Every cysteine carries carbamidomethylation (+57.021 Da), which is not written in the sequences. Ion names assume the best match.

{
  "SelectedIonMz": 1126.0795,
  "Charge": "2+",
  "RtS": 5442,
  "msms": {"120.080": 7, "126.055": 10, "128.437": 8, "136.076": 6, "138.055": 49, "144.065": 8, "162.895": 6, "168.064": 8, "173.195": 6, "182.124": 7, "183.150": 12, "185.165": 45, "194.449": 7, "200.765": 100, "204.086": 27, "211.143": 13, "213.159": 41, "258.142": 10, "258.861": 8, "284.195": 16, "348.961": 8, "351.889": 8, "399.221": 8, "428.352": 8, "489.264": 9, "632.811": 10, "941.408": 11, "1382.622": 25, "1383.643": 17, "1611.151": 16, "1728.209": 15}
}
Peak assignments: y4+ 489.264, y12+ 1382.622, b2+ 213.159, b3+ 284.195, y2-H2O+ 258.142, a2+ 185.165, immonium F 120.080, immonium Y 136.076
Hits: {"VIAFDPLLTSEDANYLNVEK": "60%"}

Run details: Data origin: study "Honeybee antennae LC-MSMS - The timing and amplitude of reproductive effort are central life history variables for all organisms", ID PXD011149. Sample: Apis mellifera. Digestion enzyme: trypsin. What were the spectra measured on? Q Exactive.